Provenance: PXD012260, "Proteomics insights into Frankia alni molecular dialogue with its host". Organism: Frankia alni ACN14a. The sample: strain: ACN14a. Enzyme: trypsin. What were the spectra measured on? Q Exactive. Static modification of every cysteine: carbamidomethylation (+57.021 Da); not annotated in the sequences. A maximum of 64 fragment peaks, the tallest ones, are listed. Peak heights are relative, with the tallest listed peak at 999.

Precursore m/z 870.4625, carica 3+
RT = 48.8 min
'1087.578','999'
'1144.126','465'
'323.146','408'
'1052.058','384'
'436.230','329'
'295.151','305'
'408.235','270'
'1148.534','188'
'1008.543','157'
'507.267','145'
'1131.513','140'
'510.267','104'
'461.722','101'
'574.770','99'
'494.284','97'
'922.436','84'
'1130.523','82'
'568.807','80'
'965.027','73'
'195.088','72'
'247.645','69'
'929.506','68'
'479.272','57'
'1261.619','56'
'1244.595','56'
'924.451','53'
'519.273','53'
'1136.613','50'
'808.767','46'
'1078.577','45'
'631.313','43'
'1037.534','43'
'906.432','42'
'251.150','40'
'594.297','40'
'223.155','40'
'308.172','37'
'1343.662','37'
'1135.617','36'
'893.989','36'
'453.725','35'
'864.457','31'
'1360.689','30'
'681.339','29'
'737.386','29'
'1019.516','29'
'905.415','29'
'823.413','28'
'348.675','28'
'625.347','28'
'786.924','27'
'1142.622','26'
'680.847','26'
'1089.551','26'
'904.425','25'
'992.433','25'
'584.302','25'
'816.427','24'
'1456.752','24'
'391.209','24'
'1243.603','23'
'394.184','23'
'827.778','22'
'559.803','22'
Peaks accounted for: 494.284 = y(3) +RYR, 247.645 = y(3)++, 348.675 = y(5)++ +SD, 922.436 = y(7) +PE, 461.722 = y(7)++, 1148.534 = y(9) +PE, 574.770 = y(9)++, 1261.619 = y(10) +L, 631.313 = y(10)++, 1360.689 = y(11) +V, 680.847 = y(11)++, 737.386 = y(12)++ +L, 786.924 = y(13)++ +V, 893.989 = y(15)++ +TI, 929.506 = y(16)++ +A, 965.027 = y(17)++ +A, 1008.543 = y(18)++ +S, 1052.058 = y(19)++ +S, 1087.578 = y(20)++ +A, 1144.126 = y(21)++ +I, 808.767 = y(22)+++ +H, 827.778 = y(23)+++ +G, 323.146 = b(4), 436.230 = b(5) +I, 507.267 = b(6) +A, 594.297 = b(7) +S, 823.413 = b(10) +SAA, 924.451 = b(11) +T, 1037.534 = b(12) +I, 519.273 = b(12)++, 1136.613 = b(13) +V, 568.807 = b(13)++, 625.347 = b(14)++ +L, 904.425 = y(7)-H2O, 905.415 = y(7)-NH3, 1130.523 = y(9)-H2O, 1131.513 = y(9)-NH3, 1243.603 = y(10)-H2O, 1244.595 = y(10)-NH3, 1343.662 = y(11)-NH3, 1456.752 = y(12)-NH3, 1078.577 = y(20)-H2O++, 453.725 = b(11)-H2O++, 510.267 = b(12)-H2O++, 559.803 = b(13)-H2O++, 295.151 = a(4), 408.235 = a(5), 479.272 = a(6), 864.457 = precursor-H2O+++, 195.088 = GH internal, 223.155 = HI-CO internal, 251.150 = HI internal, 308.172 = GHI internal
Peptide: GAGHIASSAATIVLVLPEPESDRYR (99%)
PTMs: none
Molecular formula: C114H185N33O37
Calculated monoisotopic mass: 2608.3609 Da
Precursor error: +1.8 ppm
Explained intensity: 95%
Backbone bonds with an ion: 18 of 24
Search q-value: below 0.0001
Species: Frankia alni